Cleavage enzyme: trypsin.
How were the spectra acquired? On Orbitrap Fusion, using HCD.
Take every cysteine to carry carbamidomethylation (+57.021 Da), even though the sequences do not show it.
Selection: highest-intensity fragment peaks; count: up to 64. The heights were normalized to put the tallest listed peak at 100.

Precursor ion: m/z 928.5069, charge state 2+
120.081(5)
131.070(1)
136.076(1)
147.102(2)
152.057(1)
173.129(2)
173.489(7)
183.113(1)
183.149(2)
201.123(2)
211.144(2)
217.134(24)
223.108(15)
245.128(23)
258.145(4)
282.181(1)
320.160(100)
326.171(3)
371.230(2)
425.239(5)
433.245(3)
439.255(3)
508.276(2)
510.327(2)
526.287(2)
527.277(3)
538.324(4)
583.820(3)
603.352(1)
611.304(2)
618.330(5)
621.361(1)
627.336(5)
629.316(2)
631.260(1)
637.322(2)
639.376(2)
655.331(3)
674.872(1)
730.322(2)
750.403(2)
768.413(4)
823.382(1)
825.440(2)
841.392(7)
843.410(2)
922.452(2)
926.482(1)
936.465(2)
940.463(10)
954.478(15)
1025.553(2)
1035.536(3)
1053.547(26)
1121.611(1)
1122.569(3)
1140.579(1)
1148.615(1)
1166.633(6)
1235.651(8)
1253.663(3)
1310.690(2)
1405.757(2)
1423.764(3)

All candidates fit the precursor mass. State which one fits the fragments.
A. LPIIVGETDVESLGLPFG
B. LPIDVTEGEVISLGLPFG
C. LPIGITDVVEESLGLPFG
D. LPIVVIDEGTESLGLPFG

(B)
Matched b and y ions per candidate: 8 for A, 15 for B, 8 for C and 8 for D.

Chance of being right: 99%
Explained peaks: 223.108 (y2); 320.160 (y3); 433.245 (y4); 603.352 (y6); 211.144 (b2); 439.255 (b4); 538.324 (b5); 639.376 (b6); 768.413 (b7); 825.440 (b8); 954.478 (b9); 1053.547 (b10); 1166.633 (b11); 1253.663 (b12); 1423.764 (b14); 621.361 (b6-H2O); 750.403 (b7-H2O); 936.465 (b9-H2O); 1035.536 (b10-H2O); 1148.615 (b11-H2O); 1235.651 (b12-H2O); 1405.757 (b14-H2O); 183.149 (a2); 510.327 (a5); 926.482 (a9); 1025.553 (a10); 173.129 (VT-CO internal); 183.113 (VT-H2O internal); 201.123 (VT internal); 217.134 (PF-CO internal); 245.128 (PF internal); 258.145 (SLG internal); 326.171 (PID internal); 371.230 (ISLG internal); 425.239 (PIDV internal); 526.287 (PIDVT internal); 655.331 (PIDVTE internal); 120.081 (imm F)